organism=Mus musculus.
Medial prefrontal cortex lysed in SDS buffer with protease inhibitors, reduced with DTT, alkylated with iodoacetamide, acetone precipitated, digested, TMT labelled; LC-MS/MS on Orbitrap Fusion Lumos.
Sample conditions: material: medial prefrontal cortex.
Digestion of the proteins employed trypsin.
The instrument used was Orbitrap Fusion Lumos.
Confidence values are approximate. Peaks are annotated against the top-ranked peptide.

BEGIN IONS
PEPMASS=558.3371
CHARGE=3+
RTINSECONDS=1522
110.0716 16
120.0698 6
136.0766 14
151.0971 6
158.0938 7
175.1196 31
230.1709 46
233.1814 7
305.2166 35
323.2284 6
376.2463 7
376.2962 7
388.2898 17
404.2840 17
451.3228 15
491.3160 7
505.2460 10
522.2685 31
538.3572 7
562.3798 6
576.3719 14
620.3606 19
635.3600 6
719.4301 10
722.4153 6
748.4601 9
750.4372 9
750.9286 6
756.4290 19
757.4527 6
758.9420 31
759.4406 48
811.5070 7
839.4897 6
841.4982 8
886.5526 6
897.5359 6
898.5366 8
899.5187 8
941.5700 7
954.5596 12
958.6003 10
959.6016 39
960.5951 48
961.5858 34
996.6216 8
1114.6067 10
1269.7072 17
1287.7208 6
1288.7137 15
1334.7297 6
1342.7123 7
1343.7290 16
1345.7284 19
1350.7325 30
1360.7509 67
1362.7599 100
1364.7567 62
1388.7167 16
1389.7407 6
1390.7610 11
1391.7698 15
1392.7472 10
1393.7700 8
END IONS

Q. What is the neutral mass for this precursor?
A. Using (m/z − 1.00728) × 3, the mass is 1671.989 Da.

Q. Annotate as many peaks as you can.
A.
175.1196 y1
522.2685 y4
954.5596 y5
1269.7072 y8
635.3600 y8 2+
404.2840 b1
491.3160 b2
620.3606 b3
719.4301 b4
576.3719 b5 2+
158.0938 y1-NH3
505.2460 y4-NH3
136.0766 imm Y
305.2166 tag ion

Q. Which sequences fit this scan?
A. (tmtpro)-VSEVK(tmtpro)PSYR
Confidence in the match: confident
Other contenders: none

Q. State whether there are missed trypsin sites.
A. Missed sites: 0.

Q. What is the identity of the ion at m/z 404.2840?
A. The peak at m/z 404.2840 is the ion b1, which here means the first residue (V), charge 1+.

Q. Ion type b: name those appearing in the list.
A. b1, b2, b3, b4 and b5.

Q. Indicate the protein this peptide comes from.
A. Transcriptional regulator protein Pur-beta (Purb, O35295), residues 259 to 267.